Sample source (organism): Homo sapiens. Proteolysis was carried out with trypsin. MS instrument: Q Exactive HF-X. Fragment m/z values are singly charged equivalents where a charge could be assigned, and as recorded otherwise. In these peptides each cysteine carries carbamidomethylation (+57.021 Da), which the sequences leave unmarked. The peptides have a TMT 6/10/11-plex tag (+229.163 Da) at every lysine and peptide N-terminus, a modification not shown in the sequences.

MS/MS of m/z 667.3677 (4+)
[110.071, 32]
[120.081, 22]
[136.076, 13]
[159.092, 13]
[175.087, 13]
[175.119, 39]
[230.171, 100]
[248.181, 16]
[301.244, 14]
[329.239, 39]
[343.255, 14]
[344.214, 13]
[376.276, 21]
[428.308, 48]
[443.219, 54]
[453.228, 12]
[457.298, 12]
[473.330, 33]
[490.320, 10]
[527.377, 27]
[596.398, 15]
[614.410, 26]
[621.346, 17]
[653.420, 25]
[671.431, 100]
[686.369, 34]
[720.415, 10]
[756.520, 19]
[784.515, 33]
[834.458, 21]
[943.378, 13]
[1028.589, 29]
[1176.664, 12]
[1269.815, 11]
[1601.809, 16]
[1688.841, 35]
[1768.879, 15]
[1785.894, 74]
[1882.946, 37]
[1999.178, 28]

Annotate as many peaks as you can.
- b(5), 671.431
- tag ion, 230.171
- y(13), 1785.894
- y(3), 443.219
- b(2), 428.308
- y(1), 175.119
- b(1), 329.239
- y(14), 1882.946
- y(12), 1688.841
- b(6), 784.515
- immonium H, 110.071
- y(6), 1028.589
- b(3), 527.377
- b(4), 614.410
- b(5)-H2O, 653.420
- a(6), 756.520
- y(11), 1601.809
- y(13)-NH3, 1768.879
- b(4)-H2O, 596.398
- a(1), 301.244
- immonium W, 159.092

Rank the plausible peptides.
VVVSGLPPSGSWQDLKDHMR
Confidence: 0.99